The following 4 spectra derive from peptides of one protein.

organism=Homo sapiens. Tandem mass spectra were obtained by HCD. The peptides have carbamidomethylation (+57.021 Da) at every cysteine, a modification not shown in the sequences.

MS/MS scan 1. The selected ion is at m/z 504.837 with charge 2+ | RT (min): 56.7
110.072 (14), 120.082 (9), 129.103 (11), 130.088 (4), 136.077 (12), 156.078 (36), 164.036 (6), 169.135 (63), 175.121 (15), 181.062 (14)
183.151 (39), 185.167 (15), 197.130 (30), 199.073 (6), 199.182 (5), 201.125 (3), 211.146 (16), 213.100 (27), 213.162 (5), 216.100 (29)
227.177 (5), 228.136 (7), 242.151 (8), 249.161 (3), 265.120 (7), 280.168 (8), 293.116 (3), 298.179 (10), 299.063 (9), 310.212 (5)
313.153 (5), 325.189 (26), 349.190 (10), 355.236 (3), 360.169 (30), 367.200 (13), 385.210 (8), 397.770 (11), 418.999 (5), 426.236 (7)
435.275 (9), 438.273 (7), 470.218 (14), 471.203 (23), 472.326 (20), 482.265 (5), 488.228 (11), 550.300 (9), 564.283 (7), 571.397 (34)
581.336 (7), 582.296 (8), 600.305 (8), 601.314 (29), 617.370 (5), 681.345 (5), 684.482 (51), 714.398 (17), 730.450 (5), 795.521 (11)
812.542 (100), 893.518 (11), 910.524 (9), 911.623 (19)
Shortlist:
1. PVQLVALIR: 0.99
Assignments: a2+ = 169.135, y1+ = 175.121, b2+ = 197.130, b3+ = 325.189, b4+ = 438.273, y4+ = 472.326, y5+ = 571.397, y6+ = 684.482, y7-NH3+ = 795.521, y7+ = 812.542
Further peaks fit a co-eluting peptide: SQPISSPVILQFGH, 3+, precursor 503.94. Ions: y1+ = 156.078, y2+ = 213.100, b2+ = 216.100, b3+ = 313.153, y3+ = 360.169, b4+ = 426.236, y4+ = 488.228, b6+ = 600.305, y5+ = 601.314, y6+ = 714.398, y8+ = 910.524

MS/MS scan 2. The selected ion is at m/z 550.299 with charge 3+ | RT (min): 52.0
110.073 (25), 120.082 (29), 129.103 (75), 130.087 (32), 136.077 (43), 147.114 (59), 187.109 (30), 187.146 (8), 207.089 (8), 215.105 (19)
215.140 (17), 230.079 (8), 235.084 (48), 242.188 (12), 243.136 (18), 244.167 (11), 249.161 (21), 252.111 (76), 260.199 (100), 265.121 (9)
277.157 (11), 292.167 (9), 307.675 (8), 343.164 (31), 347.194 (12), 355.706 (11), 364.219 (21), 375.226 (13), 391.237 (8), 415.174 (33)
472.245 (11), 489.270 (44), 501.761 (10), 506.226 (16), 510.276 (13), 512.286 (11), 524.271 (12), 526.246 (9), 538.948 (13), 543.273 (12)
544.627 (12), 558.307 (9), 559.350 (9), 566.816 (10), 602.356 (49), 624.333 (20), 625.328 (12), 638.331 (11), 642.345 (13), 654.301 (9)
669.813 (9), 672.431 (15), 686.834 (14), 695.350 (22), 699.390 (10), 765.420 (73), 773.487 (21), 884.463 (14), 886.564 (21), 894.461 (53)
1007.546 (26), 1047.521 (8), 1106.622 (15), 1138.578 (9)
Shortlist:
1. IDDAKVLEYLNDLK: 0.90
Assignments: y1-H2O+ = 129.103, y1-NH3+ = 130.087, imm Y = 136.077, y1+ = 147.114, int(LE-CO) = 215.140, int(ND) = 230.079, y2-H2O+ = 242.188, int(LE) = 243.136, int(YL-CO) = 249.161, y2+ = 260.199, int(YL) = 277.157, int(LND) = 343.164, y3+ = 375.226, y4-NH3+ = 472.245, y4+ = 489.270, int(YLND) = 506.226, b9++ = 524.271, b5-NH3+ = 526.246, b5+ = 543.273, parent-NH3+++ = 544.627, y5+ = 602.356, b6-H2O+ = 624.333, b6-NH3+ = 625.328, b6+ = 642.345, b12-NH3++ = 686.834, b12++ = 695.350, y6+ = 765.420, b8+ = 884.463, y7+ = 894.461, y8+ = 1007.546, b9+ = 1047.521, y9+ = 1106.622

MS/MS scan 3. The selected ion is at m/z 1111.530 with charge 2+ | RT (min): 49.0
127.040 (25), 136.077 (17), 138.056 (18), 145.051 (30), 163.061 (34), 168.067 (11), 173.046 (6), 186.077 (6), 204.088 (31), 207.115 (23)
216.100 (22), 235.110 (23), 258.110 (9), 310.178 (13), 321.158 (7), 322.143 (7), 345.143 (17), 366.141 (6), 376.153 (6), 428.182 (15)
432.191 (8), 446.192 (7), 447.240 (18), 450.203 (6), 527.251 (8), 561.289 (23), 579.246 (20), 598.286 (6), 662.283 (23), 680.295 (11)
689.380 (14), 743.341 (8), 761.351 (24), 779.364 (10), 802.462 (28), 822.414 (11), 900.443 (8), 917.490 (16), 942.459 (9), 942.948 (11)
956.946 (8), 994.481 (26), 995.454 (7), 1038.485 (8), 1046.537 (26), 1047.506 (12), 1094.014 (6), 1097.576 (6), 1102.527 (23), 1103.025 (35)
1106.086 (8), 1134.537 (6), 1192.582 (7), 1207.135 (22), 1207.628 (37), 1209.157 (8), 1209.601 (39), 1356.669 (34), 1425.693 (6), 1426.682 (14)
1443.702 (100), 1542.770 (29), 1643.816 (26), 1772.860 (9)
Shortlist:
1. AYSQETVSFYEDLKNHYK: 0.99
Assignments: imm Y = 136.077, a2+ = 207.115, int(SQ) = 216.100, b2+ = 235.110, int(QE) = 258.110, y2+ = 310.178, b3+ = 322.143, int(SQE) = 345.143, b4-H2O+ = 432.191, int(SQET) = 446.192, y3+ = 447.240, b4+ = 450.203, b5+ = 579.246, b6-H2O+ = 662.283, b6+ = 680.295, y5+ = 689.380, b7-H2O+ = 761.351, b7+ = 779.364, y6+ = 802.462, y13++ = 822.414, y7+ = 917.490, y15-NH3++ = 942.459, b16++ = 956.946, y16++ = 994.481, b9-H2O+ = 995.454, b17++ = 1038.485, y8+ = 1046.537, parent-H2O++ = 1102.527, parent-NH3++ = 1103.025, y9-NH3+ = 1192.582, y9+ = 1209.601, y10+ = 1356.669, y11-H2O+ = 1425.693, y11-NH3+ = 1426.682, y11+ = 1443.702, y12+ = 1542.770, y13+ = 1643.816, y14+ = 1772.860

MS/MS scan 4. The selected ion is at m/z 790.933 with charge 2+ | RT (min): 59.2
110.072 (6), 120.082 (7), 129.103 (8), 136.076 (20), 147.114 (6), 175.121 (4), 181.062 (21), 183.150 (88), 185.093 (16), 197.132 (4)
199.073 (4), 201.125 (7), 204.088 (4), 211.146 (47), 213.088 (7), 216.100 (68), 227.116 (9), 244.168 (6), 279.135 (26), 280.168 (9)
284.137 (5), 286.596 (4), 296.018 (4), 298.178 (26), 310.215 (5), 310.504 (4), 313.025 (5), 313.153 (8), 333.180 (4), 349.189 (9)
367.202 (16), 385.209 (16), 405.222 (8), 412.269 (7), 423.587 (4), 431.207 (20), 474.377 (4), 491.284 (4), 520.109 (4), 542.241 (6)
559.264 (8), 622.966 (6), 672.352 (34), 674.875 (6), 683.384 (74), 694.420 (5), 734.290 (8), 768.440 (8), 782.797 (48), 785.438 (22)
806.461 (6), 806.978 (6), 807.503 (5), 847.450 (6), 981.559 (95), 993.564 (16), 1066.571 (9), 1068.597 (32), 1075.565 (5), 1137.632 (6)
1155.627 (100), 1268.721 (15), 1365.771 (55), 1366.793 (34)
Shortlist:
1. SQPISSPVILQFGHA: 0.99
Assignments: imm H = 110.072, imm F = 120.082, int(PI-CO) = 183.150, int(SP) = 185.093, int(PV) = 197.132, b2-NH3+ = 199.073, int(IS) = 201.125, int(PI) = 211.146, b2+ = 216.100, y2+ = 227.116, int(PIS-H2O) = 280.168, y3+ = 284.137, int(PIS) = 298.178, int(PVI) = 310.215, b3+ = 313.153, int(PISS) = 385.209, y4+ = 431.207, y9++ = 491.284, y5-NH3+ = 542.241, y5+ = 559.264, y6+ = 672.352, y13-NH3++ = 674.875, y13++ = 683.384, y7+ = 785.438, y9+ = 981.559, y10+ = 1068.597, y11+ = 1155.627, y12+ = 1268.721, y13+ = 1365.771

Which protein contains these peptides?
Multiple inositol polyphosphate phosphatase 1 (MINPP1, Q9UNW1).

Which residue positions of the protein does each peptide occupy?
PVQLVALIR (80-88), IDDAKVLEYLNDLK (307-320), SQPISSPVILQFGHA (357-371), AYSQETVSFYEDLKNHYK (446-463).

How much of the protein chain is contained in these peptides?
11% of the protein: 56 of 487 residues.